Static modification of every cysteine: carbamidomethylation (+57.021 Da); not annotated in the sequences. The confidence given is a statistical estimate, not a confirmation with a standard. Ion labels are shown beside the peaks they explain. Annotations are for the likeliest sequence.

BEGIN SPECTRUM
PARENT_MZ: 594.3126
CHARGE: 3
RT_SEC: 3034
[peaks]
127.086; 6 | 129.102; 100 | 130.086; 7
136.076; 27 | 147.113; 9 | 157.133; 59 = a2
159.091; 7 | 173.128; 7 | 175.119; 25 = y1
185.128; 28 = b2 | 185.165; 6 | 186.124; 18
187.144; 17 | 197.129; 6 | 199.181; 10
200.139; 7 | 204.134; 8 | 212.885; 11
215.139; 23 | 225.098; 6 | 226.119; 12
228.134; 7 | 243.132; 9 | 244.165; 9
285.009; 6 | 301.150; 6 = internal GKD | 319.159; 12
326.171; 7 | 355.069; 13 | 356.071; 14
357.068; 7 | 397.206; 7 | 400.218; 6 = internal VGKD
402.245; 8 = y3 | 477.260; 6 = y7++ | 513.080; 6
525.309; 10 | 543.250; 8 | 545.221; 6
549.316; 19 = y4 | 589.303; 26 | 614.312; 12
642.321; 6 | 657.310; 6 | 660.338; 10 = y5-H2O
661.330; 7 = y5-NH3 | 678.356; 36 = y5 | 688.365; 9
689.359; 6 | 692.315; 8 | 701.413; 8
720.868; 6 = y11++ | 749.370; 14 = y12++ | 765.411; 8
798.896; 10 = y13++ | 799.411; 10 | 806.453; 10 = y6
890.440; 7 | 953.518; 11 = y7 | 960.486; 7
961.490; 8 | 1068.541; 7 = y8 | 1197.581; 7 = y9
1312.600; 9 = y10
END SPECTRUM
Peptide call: AIVGKDEDFKEFINR
Probability: 99%
Modified residues: none; Calculated mass: 1779.9155 Da; Mass error: +0.2 ppm; Cleavages seen: 12 of 14; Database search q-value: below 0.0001; Source protein: glutamate--tRNA ligase (DPMN_099583, A0A9D4LF73); Species: Dreissena polymorpha; Observed mass: 1779.916 Da; Residues the ladder does not order: A1-I2, I13-N14

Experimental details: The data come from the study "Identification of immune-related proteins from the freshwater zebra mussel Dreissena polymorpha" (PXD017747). Derived from Dreissena polymorpha. Protease for the digest: trypsin. The instrument was Q Exactive HF.